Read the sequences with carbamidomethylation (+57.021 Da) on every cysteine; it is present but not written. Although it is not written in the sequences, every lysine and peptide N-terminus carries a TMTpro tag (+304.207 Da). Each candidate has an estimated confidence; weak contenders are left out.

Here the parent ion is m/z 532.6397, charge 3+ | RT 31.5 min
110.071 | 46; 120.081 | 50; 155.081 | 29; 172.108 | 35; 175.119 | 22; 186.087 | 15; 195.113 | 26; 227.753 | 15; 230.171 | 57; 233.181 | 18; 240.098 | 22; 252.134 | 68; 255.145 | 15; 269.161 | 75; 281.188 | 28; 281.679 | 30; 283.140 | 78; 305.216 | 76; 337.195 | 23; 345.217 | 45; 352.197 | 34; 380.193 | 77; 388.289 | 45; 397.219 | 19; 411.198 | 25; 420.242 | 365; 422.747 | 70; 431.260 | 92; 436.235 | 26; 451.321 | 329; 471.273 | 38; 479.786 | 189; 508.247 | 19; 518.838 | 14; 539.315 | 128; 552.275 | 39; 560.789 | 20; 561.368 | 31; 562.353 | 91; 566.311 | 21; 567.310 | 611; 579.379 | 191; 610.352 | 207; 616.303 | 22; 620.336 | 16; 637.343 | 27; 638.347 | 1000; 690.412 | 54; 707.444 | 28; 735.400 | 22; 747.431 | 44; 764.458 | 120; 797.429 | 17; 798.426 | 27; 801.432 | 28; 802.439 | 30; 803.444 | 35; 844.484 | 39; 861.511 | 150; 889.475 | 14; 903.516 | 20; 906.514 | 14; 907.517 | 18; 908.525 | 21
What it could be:
  DFAPPGQQK, probability 0.99
Mods: only the fixed ones
Molecular formula: C60[13C]14H116N14[15N]4O20
Precursor mass error: +0.5 ppm
Matched intensity: 83%
Bonds covered: 8 of 8
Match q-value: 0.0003
Protein's organism: Homo sapiens
Residues whose order the peaks leave open: none
Assignments:
120.081 F immonium
155.081 internal-PG
186.087 internal-GQ
195.113 internal-PP
252.134 internal-PPG
281.679 y2-NH3++
283.140 internal-PGQ
305.216 tag ion
380.193 internal-PPGQ
411.198 internal-PGQQ
420.242 b1
422.747 y5-NH3++
431.260 y5++
451.321 y1
471.273 y6-NH3++
479.786 y6++
539.315 a2
561.368 y2-H2O
562.353 y2-NH3
567.310 b2
579.379 y2
610.352 a3
620.336 b3-H2O
638.347 b3
690.412 y3-NH3
707.444 y3
735.400 b4
747.431 y4-NH3
764.458 y4
844.484 y5-NH3
861.511 y5
889.475 b6

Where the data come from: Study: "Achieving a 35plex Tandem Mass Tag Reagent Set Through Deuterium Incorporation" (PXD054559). The sample comes from Homo sapiens. Conditions of this sample: material: cells. Protease used: trypsin. Frag. method: HCD.